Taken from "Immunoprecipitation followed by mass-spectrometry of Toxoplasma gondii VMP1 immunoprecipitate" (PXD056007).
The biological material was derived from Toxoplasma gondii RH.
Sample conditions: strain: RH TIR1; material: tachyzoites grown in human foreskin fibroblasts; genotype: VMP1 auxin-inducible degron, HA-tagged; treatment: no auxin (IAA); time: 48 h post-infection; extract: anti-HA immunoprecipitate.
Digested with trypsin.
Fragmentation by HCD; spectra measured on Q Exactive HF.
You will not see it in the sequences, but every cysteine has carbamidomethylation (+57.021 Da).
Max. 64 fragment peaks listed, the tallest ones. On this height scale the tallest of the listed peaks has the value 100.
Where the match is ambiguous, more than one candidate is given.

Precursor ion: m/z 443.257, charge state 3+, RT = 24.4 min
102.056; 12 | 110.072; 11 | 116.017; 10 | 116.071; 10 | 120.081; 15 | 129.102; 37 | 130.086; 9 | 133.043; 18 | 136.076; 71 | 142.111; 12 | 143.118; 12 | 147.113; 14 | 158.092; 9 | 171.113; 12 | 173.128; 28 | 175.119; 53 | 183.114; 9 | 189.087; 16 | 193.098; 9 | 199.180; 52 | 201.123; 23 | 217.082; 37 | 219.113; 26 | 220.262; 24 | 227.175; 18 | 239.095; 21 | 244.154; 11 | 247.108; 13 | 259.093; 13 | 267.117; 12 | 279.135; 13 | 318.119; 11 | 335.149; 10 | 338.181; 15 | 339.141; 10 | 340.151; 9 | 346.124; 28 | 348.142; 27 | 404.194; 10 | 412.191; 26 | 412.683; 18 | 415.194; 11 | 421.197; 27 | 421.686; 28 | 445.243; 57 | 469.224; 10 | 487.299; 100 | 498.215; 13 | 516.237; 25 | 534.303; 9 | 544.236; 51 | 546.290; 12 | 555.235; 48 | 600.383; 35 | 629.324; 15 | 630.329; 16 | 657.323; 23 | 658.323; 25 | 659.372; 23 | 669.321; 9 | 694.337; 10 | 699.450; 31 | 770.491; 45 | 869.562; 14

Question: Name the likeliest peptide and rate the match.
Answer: ISEEVAVIPSKR, probability 0.99

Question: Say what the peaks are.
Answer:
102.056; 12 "immonium E" | 110.072; 11 "none" | 116.017; 10 "none" | 116.071; 10 "none" | 120.081; 15 "none" | 129.102; 37 "none" | 130.086; 9 "none" | 133.043; 18 "none" | 136.076; 71 "none" | 142.111; 12 "none" | 143.118; 12 "none" | 147.113; 14 "none" | 158.092; 9 "y1-NH3" | 171.113; 12 "none" | 173.128; 28 "a2" | 175.119; 53 "y1" | 183.114; 9 "b2-H2O" | 189.087; 16 "none" | 193.098; 9 "none" | 199.180; 52 "none" | 201.123; 23 "b2" | 217.082; 37 "none" | 219.113; 26 "none" | 220.262; 24 "none" | 227.175; 18 "none" | 239.095; 21 "none" | 244.154; 11 "y4++" | 247.108; 13 "none" | 259.093; 13 "none" | 267.117; 12 "none" | 279.135; 13 "none" | 318.119; 11 "none" | 335.149; 10 "none" | 338.181; 15 "none" | 339.141; 10 "none" | 340.151; 9 "none" | 346.124; 28 "internal SEE" | 348.142; 27 "none" | 404.194; 10 "none" | 412.191; 26 "none" | 412.683; 18 "none" | 415.194; 11 "none" | 421.197; 27 "none" | 421.686; 28 "none" | 445.243; 57 "none" | 469.224; 10 "none" | 487.299; 100 "y4" | 498.215; 13 "none" | 516.237; 25 "none" | 534.303; 9 "none" | 544.236; 51 "none" | 546.290; 12 "none" | 555.235; 48 "none" | 600.383; 35 "y5" | 629.324; 15 "none" | 630.329; 16 "none" | 657.323; 23 "none" | 658.323; 25 "none" | 659.372; 23 "none" | 669.321; 9 "none" | 694.337; 10 "none" | 699.450; 31 "y6" | 770.491; 45 "y7" | 869.562; 14 "y8"

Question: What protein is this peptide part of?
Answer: 40S ribosomal protein S17, putative (BN1205_040350, A0A0F7UNF9), residues 34 to 45.

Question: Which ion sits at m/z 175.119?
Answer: m/z: 175.119 | Ion: y1 | Description: the last residue (R), charge 1+

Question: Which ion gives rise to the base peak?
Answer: The peak at m/z 487.299 is the ion y4, which here means the last 4 residues (PSKR), charge 1+.

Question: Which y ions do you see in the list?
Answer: y1, y4, y5, y6, y7 and y8.